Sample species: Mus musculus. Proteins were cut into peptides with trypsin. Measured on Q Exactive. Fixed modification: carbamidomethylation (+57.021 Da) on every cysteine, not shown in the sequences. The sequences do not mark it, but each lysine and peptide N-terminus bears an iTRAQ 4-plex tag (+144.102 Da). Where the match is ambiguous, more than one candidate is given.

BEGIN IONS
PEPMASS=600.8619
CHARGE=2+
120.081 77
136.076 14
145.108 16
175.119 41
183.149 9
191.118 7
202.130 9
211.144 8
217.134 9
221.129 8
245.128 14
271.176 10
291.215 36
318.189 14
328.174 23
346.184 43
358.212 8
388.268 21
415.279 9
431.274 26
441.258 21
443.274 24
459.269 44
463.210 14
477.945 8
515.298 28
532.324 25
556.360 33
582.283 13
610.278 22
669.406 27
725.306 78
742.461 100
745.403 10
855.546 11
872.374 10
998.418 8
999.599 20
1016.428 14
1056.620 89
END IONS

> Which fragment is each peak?
175.12 (y1 +R); 532.32 (y4 +PFL); 742.46 (y6 +PL); 855.55 (y7 +L); 999.60 (y9 +GS); 202.13 (b1 +G); 346.18 (b3 +GS); 459.27 (b4 +L); 669.41 (b6 +PL); 271.18 (y2-NH3); 515.30 (y4-NH3); 328.17 (b3-H2O); 441.26 (b4-H2O); 318.19 (a3); 431.27 (a4); 183.15 (int. LP-CO); 211.14 (int. LP); 217.13 (int. PF-CO); 245.13 (int. PF); 358.21 (int. LPF); 120.08 (imm F); 145.11 (whole tag)

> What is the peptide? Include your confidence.
#1 GGSLPLPFLR: 99%

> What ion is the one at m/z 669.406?
It is b6 at m/z 669.406: the first 6 residues (GGSLPL), charge 1+.

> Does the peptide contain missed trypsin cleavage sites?
Missed cleavages: none.

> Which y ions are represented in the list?
y1, y4, y6, y7 and y9.

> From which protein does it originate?
Beta-1,4 N-acetylgalactosaminyltransferase 1 (B4galnt1, Q09200), residues 86 to 95.